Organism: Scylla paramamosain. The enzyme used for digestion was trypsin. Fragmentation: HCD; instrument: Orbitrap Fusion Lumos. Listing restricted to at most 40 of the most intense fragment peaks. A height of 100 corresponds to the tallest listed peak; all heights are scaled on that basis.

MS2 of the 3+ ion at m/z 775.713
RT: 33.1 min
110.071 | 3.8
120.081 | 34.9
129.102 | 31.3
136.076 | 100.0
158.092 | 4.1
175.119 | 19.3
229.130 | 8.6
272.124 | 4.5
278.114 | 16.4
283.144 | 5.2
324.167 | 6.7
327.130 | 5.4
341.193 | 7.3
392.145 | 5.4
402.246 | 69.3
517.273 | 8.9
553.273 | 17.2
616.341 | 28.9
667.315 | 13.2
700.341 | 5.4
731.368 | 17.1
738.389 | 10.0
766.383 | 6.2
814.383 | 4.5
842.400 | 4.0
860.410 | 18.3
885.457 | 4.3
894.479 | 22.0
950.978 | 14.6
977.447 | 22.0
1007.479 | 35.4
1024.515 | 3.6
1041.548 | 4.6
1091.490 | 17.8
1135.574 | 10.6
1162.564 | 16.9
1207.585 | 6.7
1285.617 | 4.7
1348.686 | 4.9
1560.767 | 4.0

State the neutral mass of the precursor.
Neutral mass: 2324.117 Da; formula: (m/z − 1.00728) × 3.

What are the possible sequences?
GGYFPSRPDNVKFEDVDGVAR
Match confidence: 99%

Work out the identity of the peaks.
136.076  immonium Y
402.246  y4
1007.479  y9
120.081  immonium F
616.341  y6
977.447  b9
175.119  y1
860.410  y8
1091.490  b10
553.273  internal-PSRPD
731.368  y7
278.114  b3
950.978  y17²⁺
667.315  internal-PSRPDN
1135.574  y10
517.273  y5
229.130  y2-NH3
341.193  internal-PSR
392.145  internal-FED
327.130  internal-PDN
1348.686  y12
272.124  internal-VDG
158.092  y1-NH3
842.400  y8-H2O
1560.767  y14
1024.515  y18²⁺

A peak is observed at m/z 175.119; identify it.
You are looking at y1 at m/z 175.119, which corresponds to the last residue (R), charge 1+.